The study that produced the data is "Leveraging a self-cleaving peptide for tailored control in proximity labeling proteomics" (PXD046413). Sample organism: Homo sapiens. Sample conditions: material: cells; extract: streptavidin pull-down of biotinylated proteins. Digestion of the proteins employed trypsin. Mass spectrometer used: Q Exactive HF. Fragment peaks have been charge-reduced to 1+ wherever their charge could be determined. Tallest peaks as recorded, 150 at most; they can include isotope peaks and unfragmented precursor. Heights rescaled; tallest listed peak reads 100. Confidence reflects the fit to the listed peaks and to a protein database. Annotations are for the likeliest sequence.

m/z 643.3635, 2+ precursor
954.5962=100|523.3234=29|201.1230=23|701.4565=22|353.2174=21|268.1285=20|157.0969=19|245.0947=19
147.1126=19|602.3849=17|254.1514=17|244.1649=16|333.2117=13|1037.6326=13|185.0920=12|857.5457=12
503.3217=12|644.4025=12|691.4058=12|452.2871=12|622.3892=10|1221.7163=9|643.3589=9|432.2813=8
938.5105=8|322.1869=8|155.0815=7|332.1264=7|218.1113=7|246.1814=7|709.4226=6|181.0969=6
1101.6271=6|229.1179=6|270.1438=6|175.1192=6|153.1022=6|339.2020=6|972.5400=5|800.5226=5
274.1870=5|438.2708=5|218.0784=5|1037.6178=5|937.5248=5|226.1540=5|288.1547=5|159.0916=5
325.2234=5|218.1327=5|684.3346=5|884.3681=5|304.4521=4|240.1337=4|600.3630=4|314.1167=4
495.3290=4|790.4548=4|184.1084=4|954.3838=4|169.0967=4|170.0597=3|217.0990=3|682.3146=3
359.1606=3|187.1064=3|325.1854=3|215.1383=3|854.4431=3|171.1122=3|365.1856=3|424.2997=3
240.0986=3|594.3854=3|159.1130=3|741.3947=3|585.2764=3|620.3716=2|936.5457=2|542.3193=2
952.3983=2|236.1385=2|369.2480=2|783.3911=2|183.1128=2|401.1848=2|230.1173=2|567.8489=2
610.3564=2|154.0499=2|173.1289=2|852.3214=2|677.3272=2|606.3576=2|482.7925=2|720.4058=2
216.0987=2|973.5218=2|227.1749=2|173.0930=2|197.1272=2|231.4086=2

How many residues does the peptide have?
It contains 13 residues.

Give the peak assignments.
mz,ion
147.11,y1 +K
246.18,y2 +V
333.21,y3 +S
432.28,y4 +V
503.32,y5 +A
602.38,y6 +V
701.46,y7 +V
800.52,y8 +V
857.55,y9 +G
954.60,y10 +P
1101.63,y11 +M[+15.9949]
185.09,b2 +SP
332.13,b3 +M[+15.9949]
585.28,b6 +PGV
684.33,b7 +V
854.44,b9 +VA
1037.63,y11-CH4SO
542.32,y11-H2O++
268.13,b3-CH4SO
314.12,b3-H2O
157.10,a2
643.36,precursor++
254.15,internal PGV
353.22,internal PGVV
369.25,internal VVVA
401.18,internal M[+15.9949]PGV
452.29,internal PGVVV
523.32,internal PGVVVA

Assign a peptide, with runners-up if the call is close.
1. SPM[+15.9949]PGVVVAVSVK	99%

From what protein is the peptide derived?
Propionyl-CoA carboxylase alpha chain, mitochondrial (PCCA, P05165), residues 664 to 676.

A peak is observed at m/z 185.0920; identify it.
The m/z 185.0920 peak is b2, meaning the first 2 residues (SP), charge 1+.